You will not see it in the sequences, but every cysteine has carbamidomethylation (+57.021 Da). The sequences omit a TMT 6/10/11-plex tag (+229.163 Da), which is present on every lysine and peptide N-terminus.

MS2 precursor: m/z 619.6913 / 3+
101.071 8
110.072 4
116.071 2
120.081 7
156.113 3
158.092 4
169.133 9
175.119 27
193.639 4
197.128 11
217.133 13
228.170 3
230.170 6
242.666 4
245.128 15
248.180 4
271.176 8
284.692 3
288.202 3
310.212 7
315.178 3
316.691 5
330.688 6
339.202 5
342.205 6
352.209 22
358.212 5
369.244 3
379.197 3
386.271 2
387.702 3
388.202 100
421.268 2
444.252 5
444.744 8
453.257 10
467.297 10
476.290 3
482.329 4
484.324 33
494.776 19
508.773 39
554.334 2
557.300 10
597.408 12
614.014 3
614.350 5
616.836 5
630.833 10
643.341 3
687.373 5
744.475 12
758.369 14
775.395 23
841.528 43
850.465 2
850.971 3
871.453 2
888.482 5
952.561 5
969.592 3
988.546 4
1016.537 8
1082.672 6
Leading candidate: unidentified

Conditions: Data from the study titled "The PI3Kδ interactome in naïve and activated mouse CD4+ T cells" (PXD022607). Species of origin: Mus musculus. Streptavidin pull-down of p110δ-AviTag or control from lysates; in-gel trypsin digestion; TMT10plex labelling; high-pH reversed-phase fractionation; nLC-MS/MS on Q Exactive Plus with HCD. Experimental condition: material: CD4+ T cell blasts; extract: streptavidin affinity purification; mixed: p110δ-AviTag vs control pull-down, unstimulated vs TCR-stimulated. Enzymatic digestion was performed using trypsin. Tandem mass spectra were obtained on Q Exactive Plus by means of HCD fragmentation.